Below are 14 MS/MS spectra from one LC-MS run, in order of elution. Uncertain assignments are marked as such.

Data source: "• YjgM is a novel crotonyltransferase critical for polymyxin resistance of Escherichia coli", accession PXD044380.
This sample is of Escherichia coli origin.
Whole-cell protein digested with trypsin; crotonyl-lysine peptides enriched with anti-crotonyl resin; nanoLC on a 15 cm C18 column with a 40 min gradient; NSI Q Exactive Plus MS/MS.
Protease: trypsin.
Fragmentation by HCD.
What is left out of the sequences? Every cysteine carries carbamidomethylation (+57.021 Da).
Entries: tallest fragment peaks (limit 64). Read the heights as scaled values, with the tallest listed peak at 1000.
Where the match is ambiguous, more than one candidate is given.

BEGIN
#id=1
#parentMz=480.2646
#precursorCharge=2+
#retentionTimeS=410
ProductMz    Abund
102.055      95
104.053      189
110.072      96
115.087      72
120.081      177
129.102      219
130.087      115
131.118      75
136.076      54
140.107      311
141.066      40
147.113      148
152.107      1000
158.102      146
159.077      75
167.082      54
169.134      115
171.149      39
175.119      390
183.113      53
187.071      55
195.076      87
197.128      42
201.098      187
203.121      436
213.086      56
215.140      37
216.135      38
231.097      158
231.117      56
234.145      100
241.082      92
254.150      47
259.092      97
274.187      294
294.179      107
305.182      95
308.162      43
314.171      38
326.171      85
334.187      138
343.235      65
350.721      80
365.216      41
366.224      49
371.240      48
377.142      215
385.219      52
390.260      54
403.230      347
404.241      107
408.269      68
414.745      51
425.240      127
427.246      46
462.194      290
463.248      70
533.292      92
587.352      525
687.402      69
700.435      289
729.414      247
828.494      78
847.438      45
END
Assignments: {"y1 +K": 147.113, "y2 +S": 234.145, "y3 +A": 305.182, "y5 +EV": 533.292, "y6 +K(cr)": 729.414, "y7(2+) +V": 414.745, "b2 +MV": 231.117, "y1-18": 129.102, "y1-17": 130.087, "y2-18": 216.135, "a2": 203.121, "imm E": 102.055, "imm M": 104.053}
Possible identities:
#1 MVK(cr)EVASK	75%
#2 another sequence or form	25%

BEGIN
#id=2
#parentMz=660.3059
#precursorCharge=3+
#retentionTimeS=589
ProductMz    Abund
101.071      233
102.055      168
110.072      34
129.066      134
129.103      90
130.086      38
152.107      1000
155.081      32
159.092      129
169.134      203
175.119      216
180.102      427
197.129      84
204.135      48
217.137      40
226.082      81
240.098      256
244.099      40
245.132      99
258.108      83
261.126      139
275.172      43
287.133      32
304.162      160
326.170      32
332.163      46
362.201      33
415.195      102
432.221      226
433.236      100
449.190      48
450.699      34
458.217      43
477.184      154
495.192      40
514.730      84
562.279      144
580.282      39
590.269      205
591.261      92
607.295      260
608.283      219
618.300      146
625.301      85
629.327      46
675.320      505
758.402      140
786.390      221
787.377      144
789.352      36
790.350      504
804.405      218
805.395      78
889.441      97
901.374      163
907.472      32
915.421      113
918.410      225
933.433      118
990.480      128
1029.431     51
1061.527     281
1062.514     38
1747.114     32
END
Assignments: {"y1 +R": 175.119, "y2 +E": 304.162, "y3 +Q": 432.221, "y4 +W": 618.300, "y5 +G": 675.320, "y6 +N(deam)": 790.350, "y7 +Q": 918.410, "b4": 495.192, "b5 +L": 608.283, "b6 +K(cr)": 804.405, "y2-17": 287.133, "y3-17": 415.195, "y7-17": 901.374, "y7-18(2+)": 450.699, "y8-17": 1029.431, "y8-18(2+)": 514.730, "b2-18": 226.082, "b4-18": 477.184, "b5-18": 590.269, "b6-18": 786.390, "b6-17": 787.377, "b7-18(2+)": 458.217, "a1": 102.055, "a5": 580.282, "int(EQ-18)": 240.098, "int(EQ)": 258.108, "int(K(cr)E)": 326.170, "imm Q": 101.071, "imm H": 110.072, "imm W": 159.092}
Possible identities:
#1 ENNHLK(cr)EQQN(deam)GWQER	90%
Error: +1.5 ppm
Share of listed intensity explained: 52%
Cleavages seen: 10 of 14
Taxon: Escherichia coli

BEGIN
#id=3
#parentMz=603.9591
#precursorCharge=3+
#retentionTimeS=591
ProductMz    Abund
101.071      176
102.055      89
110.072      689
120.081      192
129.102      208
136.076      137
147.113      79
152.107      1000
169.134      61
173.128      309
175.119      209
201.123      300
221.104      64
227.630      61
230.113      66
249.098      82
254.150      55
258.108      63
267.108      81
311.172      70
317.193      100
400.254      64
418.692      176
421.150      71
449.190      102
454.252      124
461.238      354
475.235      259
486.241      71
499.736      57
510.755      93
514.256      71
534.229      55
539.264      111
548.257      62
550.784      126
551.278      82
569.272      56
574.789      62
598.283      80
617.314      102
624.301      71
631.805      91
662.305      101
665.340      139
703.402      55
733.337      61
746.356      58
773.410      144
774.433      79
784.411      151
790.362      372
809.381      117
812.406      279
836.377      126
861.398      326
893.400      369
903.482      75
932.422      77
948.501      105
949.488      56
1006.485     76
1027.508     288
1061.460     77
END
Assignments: {"y1 +R": 175.119, "y3 +AA": 317.193, "y4 +H": 454.252, "y4(2+)": 227.630, "y5 +Y": 617.314, "y6 +E": 746.356, "y8 +N(deam)A": 932.422, "y9 +E": 1061.460, "b2 +EH": 267.108, "b2-18": 249.098, "b4-18": 421.150, "b5-18": 534.229, "a1": 102.055, "imm H": 110.072, "imm Y": 136.076}
Possible identities:
#1 EHGDLK(cr)EN(deam)AEYHAAR as its M+1 isotope	30%
#2 EHGDLK(cr)ENAEYHAAR as its M+2 isotope	10%
#3 another sequence or form	60%
The extra dalton could be deamidation or an isotope peak.

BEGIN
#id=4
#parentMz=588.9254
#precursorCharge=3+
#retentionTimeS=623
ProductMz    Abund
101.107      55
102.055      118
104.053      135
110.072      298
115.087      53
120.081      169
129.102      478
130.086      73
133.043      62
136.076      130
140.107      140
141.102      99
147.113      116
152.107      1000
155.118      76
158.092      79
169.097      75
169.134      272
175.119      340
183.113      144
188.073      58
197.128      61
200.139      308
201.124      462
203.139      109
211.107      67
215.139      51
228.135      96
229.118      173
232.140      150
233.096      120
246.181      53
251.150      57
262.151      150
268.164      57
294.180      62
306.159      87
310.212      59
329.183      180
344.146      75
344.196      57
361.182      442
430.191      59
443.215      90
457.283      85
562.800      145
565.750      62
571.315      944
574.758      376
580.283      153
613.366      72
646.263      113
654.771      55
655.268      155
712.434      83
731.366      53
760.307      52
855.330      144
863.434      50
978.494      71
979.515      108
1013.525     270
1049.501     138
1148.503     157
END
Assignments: {"y1 +R": 175.119, "y2 +M": 306.159, "y3 +H": 443.215, "y4 +H": 580.283, "y6 +CD": 855.330, "y8 +PK(cr)": 1148.503, "y8(2+)": 574.758, "y9(2+) +C": 654.771, "b2 +N(deam)L": 229.118, "y1-17": 158.092, "y8-18(2+)": 565.750, "y9-17(2+)": 646.263, "y11-17(2+)": 760.307, "b2-18": 211.107, "a2": 201.124, "imm E": 102.055, "imm M": 104.053, "imm H": 110.072, "imm C(cam)": 133.043}
Possible identities:
#1 N(deam)LEVCPK(cr)CDHHMR	85%
#2 another sequence or form	15%
Error: +0.1 ppm
Share of listed intensity explained: 29%
Cleavages seen: 8 of 12
Taxon: Escherichia coli

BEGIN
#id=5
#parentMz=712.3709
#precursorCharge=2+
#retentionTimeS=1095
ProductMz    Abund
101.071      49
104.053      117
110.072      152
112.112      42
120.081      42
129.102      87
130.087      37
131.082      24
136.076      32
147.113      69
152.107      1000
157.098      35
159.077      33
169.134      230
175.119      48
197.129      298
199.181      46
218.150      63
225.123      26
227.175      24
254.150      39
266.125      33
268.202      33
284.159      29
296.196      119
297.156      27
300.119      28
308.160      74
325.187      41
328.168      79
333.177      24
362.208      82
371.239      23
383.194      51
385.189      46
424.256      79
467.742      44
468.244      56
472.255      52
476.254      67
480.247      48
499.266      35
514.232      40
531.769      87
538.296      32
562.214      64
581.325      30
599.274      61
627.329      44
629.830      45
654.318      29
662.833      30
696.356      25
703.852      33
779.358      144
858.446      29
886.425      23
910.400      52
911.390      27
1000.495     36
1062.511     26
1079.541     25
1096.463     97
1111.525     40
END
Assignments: none made
Possible identities: unidentified

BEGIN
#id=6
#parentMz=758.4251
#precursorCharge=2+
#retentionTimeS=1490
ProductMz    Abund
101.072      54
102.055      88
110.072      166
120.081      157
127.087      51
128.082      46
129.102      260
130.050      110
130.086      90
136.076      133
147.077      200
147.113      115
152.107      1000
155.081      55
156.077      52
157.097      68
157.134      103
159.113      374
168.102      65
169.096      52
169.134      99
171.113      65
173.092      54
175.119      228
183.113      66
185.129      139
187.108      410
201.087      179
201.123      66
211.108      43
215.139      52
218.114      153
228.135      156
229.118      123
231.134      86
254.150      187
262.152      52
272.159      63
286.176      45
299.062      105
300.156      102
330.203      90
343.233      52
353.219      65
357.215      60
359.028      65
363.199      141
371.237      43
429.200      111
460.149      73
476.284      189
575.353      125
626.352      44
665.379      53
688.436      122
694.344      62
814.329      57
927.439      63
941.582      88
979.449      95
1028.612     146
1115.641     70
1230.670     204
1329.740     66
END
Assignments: {"y1 +R": 175.119, "y2 +S": 262.152, "y3 +T": 363.199, "y4 +I": 476.284, "y5 +V": 575.353, "y6 +L": 688.436, "y8 +GK(cr)": 941.582, "y9 +S": 1028.612, "y10 +S": 1115.641, "y11 +N(deam)": 1230.670, "y12 +V": 1329.740, "y12(2+)": 665.379, "b2 +SV": 187.108, "b3 +V": 286.176, "b2-18": 169.096, "a2": 159.113}
Possible identities:
#1 SVVN(deam)SSGK(cr)LVITSR	90%
Error: +3.4 ppm
Share of listed intensity explained: 30%
Cleavages seen: 11 of 13
Taxon: Escherichia coli

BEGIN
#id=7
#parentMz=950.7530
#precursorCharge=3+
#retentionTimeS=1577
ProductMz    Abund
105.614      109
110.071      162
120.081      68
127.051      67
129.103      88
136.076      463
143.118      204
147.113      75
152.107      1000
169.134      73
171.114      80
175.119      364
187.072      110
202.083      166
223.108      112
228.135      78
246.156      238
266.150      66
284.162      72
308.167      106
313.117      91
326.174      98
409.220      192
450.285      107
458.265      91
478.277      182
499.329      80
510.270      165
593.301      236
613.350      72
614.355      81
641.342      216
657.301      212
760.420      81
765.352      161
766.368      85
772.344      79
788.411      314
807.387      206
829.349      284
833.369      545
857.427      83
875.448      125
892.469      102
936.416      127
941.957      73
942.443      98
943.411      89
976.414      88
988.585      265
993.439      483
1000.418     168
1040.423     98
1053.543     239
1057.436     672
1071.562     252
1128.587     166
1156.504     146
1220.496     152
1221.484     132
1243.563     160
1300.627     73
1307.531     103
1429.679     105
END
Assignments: {"y1 +R": 175.119, "y2 +A": 246.156, "y3 +Y": 409.220, "y4 +T": 510.270, "y5 +M(ox)": 657.301, "y7 +GD": 829.349, "y9 +GN": 1000.418, "y10 +G": 1057.436, "y11 +Y": 1220.496, "y12 +S": 1307.531, "b2 +AV": 171.114, "b3 +G": 228.135, "b5 +LH": 478.277, "b6 +Y": 641.342, "b7 +F": 788.411, "b8 +S": 875.448, "b9 +K(cr)": 1071.562, "b10 +G": 1128.587, "b12 +N(deam)G": 1300.627, "b13 +E": 1429.679, "y5-64": 593.301, "y7-64": 765.352, "y9-64": 936.416, "y10-64": 993.439, "y10-17": 1040.423, "y11-64": 1156.504, "b8-18": 857.427, "b9-18": 1053.543, "a2": 143.118, "a5": 450.285, "a6": 613.350, "a7": 760.420, "int(GE)": 187.072, "int(NS)": 202.083, "int(SK(cr)-18)": 266.150, "int(SK(cr))": 284.162, "imm H": 110.071, "imm F": 120.081, "imm Y": 136.076}
Possible identities:
#1 AVGLHYFSK(cr)GN(deam)GENSYGGNGDM(ox)TYAR	90%
Error: +0.7 ppm
Share of listed intensity explained: 65%
Cleavages seen: 20 of 25
Taxon: Escherichia coli

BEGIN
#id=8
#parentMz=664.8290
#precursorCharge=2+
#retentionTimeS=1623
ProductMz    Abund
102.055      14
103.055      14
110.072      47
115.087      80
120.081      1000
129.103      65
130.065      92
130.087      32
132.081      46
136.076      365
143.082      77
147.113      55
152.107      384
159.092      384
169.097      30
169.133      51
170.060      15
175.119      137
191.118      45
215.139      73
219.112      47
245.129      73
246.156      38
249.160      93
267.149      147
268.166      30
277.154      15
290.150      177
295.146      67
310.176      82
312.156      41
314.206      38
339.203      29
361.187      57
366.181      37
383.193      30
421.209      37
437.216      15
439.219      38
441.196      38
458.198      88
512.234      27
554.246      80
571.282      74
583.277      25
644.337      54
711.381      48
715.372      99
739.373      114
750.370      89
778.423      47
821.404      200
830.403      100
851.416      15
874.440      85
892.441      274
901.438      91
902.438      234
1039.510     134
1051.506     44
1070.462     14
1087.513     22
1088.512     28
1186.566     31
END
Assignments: {"y1 +K": 147.113, "y2 +Y": 310.176, "y3 +E": 439.219, "y4 +D": 554.246, "y5 +K(cr)": 750.370, "y6 +A": 821.404, "y7 +A": 892.441, "y8 +F": 1039.510, "b2 +AA": 143.082, "b3 +F": 290.150, "b4 +F": 437.216, "y1-18": 129.103, "y1-17": 130.087, "y3-18": 421.209, "a2": 115.087, "int(AF-28)": 191.118, "int(AF)": 219.112, "int(FF-28)": 267.149, "int(AK(cr))": 268.166, "int(FF)": 295.146, "int(K(cr)D)": 312.156, "int(AAK(cr))": 339.203, "int(AFF)": 366.181, "int(AK(cr)D)": 383.193, "int(K(cr)DE)": 441.196, "int(AK(cr)DE)": 512.234, "imm E": 102.055, "imm F": 120.081, "imm Y": 136.076}
Possible identities:
#1 AAFFAAK(cr)DEYK	90%
Error: -1.1 ppm
Share of listed intensity explained: 55%
Cleavages seen: 9 of 10
Taxon: Escherichia coli

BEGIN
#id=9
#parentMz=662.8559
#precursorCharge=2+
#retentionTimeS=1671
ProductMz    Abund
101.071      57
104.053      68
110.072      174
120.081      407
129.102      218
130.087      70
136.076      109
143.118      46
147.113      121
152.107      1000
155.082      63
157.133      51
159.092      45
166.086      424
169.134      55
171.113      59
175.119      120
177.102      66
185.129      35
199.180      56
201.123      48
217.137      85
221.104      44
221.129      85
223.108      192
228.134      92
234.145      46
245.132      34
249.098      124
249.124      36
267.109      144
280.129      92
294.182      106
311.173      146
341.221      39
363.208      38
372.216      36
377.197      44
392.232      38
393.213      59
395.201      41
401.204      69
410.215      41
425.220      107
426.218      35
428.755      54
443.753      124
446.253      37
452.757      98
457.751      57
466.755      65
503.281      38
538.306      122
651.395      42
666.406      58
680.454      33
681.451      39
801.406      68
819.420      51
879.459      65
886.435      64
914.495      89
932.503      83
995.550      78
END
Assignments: {"y1 +F": 166.086, "y2 +G": 223.108, "y3 +G": 280.129, "y4 +I": 393.213, "b2 +EH": 267.109, "b3 +K": 395.201, "b6 +PK(cr)M": 819.420, "b6(2+)": 410.215, "b7 +I": 932.503, "b7(2+)": 466.755, "b2-18": 249.098, "b3-18": 377.197, "b6-18": 801.406, "b6-18(2+)": 401.204, "b7-18": 914.495, "b7-18(2+)": 457.751, "int(IGG)": 228.134, "int(IIGG)": 341.221, "int(PK(cr)M)": 425.220, "int(PK(cr)MI)": 538.306, "imm M": 104.053, "imm H": 110.072, "imm F": 120.081}
Possible identities:
#1 EHKPK(cr)MIIGGF	90%
Error: -2.8 ppm
Share of listed intensity explained: 42%
Cleavages seen: 7 of 10
Taxon: Escherichia coli

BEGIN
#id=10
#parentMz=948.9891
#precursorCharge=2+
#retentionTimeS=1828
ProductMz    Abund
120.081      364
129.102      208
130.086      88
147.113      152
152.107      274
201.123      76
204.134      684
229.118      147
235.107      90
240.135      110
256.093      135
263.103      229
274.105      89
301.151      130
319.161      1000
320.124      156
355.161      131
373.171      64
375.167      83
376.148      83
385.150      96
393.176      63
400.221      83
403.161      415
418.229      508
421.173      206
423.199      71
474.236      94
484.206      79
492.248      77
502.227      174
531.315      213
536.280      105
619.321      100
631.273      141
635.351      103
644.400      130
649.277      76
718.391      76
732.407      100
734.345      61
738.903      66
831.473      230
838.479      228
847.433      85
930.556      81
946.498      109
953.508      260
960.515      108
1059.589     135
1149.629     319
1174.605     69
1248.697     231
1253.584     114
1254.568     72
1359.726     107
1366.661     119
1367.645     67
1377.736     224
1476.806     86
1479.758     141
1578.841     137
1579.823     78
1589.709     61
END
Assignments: {"y1 +K": 147.113, "y2 +G": 204.134, "y3 +N(deam)": 319.161, "y4 +V": 418.229, "y5 +I": 531.315, "y6 +L": 644.400, "y8 +GH": 838.479, "y9 +D": 953.508, "y10 +K(cr)": 1149.629, "y11 +V": 1248.697, "y12 +E": 1377.736, "y13 +V": 1476.806, "y13(2+)": 738.903, "b2 +FD": 263.103, "b3 +G": 320.124, "b4 +T": 421.173, "b6 +VE": 649.277, "b11": 1253.584, "b12 +L": 1366.661, "b13 +I": 1479.758, "b15(2+) +VN(deam)": 847.433, "y1-18": 129.102, "y1-17": 130.086, "y3-18": 301.151, "y4-18": 400.221, "y12-18": 1359.726, "b4-18": 403.161, "b5-18": 502.227, "b6-18": 631.273, "a2": 235.107, "a4": 393.176, "int(TV)": 201.123, "int(VE)": 229.118, "int(DGT-18)": 256.093, "int(DGT)": 274.105, "int(DGTV)": 373.171, "int(DGHL)": 423.199, "imm F": 120.081}
Possible identities:
#1 FDGTVEVK(cr)DGHLIVN(deam)GK	90%
Error: +0.4 ppm
Share of listed intensity explained: 74%
Cleavages seen: 14 of 16
Taxon: Escherichia coli

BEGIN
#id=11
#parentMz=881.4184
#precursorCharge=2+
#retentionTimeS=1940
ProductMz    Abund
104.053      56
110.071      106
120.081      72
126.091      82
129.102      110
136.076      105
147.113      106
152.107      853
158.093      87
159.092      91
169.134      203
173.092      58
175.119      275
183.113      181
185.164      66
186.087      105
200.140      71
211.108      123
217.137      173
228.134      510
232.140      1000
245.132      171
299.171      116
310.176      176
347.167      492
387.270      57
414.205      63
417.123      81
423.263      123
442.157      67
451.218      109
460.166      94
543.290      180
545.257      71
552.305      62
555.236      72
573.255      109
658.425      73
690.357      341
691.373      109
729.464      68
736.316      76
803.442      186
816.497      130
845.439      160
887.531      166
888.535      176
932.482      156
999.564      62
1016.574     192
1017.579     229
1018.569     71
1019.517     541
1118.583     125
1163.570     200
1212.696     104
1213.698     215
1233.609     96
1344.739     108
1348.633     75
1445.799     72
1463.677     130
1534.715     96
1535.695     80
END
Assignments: {"y1 +R": 175.119, "y2 +G": 232.140, "y3 +N(deam)": 347.167, "y4 +K(cr)": 543.290, "y5 +F": 690.357, "y6 +I": 803.442, "y7 +E": 932.482, "y8 +S": 1019.517, "y9 +V": 1118.583, "y10 +D": 1233.609, "y11 +D": 1348.633, "y12 +D": 1463.677, "y13 +A": 1534.715, "b2 +LN": 228.134, "b3 +A": 299.171, "y1-17": 158.093, "b2-17": 211.108, "a2": 200.140, "int(NA)": 186.087, "int(ADDD)": 417.123, "imm F": 120.081}
Possible identities:
#1 LNADDDVSEIFK(cr)N(deam)GR	40%
#2 another sequence or form	60%

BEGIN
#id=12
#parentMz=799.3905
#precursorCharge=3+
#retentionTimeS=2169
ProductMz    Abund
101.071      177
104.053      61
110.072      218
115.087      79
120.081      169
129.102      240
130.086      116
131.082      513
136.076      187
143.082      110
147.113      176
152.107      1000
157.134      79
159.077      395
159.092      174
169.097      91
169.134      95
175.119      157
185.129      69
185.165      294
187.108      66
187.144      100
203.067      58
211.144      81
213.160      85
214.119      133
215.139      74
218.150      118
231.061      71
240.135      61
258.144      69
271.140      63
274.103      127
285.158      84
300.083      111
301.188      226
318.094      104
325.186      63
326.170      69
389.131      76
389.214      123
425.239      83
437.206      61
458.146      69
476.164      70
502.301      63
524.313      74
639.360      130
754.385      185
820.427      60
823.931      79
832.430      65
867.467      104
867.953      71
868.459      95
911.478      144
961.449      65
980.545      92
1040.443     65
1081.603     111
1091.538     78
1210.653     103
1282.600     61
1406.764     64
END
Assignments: {"y1 +K": 147.113, "y3 +NQ": 389.214, "y4 +L": 502.301, "y5 +H": 639.360, "y6 +D": 754.385, "y7 +I": 867.467, "y8 +L": 980.545, "y9 +T": 1081.603, "y10 +Q(deam)": 1210.653, "y11 +K(cr)": 1406.764, "y13(2+) +QE": 832.430, "y14(2+) +A": 867.953, "y15(2+) +S": 911.478, "b2 +SA": 159.077, "b3 +D": 274.103, "b4 +D": 389.131, "b5 +S": 476.164, "y1-18": 129.102, "y1-17": 130.086, "y2-17": 258.144, "y7-18(2+)": 425.239, "y13-17(2+)": 823.931, "b5-18": 458.146, "a2": 131.082, "int(DDS-18)": 300.083, "int(DDS)": 318.094, "imm Q": 101.071, "imm H": 110.072, "y14(2+) isotope": 868.459}
Possible identities:
#1 SADDSVSAQEK(cr)Q(deam)TLIDHLNQK	90%
Error: -0.3 ppm
Share of listed intensity explained: 48%
Cleavages seen: 17 of 20
Taxon: Escherichia coli

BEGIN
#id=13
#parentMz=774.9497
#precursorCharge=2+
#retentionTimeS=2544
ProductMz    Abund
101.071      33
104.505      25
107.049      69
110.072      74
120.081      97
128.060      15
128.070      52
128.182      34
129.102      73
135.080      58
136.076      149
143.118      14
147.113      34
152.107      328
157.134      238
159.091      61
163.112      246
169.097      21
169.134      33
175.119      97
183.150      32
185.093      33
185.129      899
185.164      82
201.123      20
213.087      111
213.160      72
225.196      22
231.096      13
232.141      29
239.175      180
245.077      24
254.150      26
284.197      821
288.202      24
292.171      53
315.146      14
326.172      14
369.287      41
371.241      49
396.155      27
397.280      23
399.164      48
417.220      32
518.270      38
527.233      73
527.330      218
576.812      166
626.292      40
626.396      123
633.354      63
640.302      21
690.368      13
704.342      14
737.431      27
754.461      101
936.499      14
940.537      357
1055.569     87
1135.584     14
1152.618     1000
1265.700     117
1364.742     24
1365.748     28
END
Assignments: {"y1 +R": 175.119, "y2 +K(cr)": 371.241, "y4 +GV": 527.330, "y5 +V": 626.396, "y6 +Q": 754.461, "y7 +W": 940.537, "y8 +D": 1055.569, "y9 +P": 1152.618, "y9(2+)": 576.812, "y10 +L": 1265.700, "y10(2+)": 633.354, "b2 +AL": 185.129, "b3 +V": 284.197, "b4 +L": 397.280, "y6-17": 737.431, "y9-17": 1135.584, "a2": 157.134, "a4": 369.287, "int(PD-28)": 185.093, "int(LV-28)": 185.164, "int(PD)": 213.087, "int(LV)": 213.160, "int(WQ)": 315.146, "int(LPD)": 326.172, "int(PDW)": 399.164, "int(PDWQV)": 626.292, "imm Q": 101.071, "imm W": 159.091}
Possible identities:
#1 ALVLPDWQVGVK(cr)R	90%
Error: +1.6 ppm
Share of listed intensity explained: 71%
Cleavages seen: 10 of 12
Taxon: Escherichia coli

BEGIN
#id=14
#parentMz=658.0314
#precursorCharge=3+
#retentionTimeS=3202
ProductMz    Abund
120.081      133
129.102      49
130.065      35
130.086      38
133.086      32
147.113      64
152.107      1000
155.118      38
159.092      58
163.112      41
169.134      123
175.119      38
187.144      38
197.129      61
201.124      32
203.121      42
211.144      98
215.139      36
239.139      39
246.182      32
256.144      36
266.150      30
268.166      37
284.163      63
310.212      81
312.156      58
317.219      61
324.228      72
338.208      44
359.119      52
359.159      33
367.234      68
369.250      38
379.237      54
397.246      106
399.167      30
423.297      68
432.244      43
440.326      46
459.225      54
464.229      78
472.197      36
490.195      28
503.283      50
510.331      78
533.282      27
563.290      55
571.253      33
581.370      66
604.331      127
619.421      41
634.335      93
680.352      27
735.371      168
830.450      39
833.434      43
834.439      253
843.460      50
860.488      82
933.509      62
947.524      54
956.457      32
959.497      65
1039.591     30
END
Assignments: {"y1 +K": 147.113, "y2 +V": 246.182, "y3 +A": 317.219, "y4 +D": 432.244, "y5 +A": 503.283, "y6 +T": 604.331, "y7 +M": 735.371, "y8 +V": 834.439, "y9 +V": 933.509, "b2 +PV": 197.129, "b3 +S": 284.163, "b4 +L": 397.246, "b5 +I": 510.331, "b6 +A": 581.370, "b8 +FD": 843.460, "b9 +K(cr)": 1039.591, "y1-18": 129.102, "y1-17": 130.086, "b3-18": 266.150, "b4-18": 379.237, "a2": 169.134, "a4": 369.250, "int(TADA)": 359.159, "int(FDK(cr))": 459.225, "imm F": 120.081}
Possible identities:
#1 PVSLIAFDK(cr)VVMTADAVK	90%
Error: -1.4 ppm
Share of listed intensity explained: 40%
Cleavages seen: 15 of 17
Taxon: Escherichia coli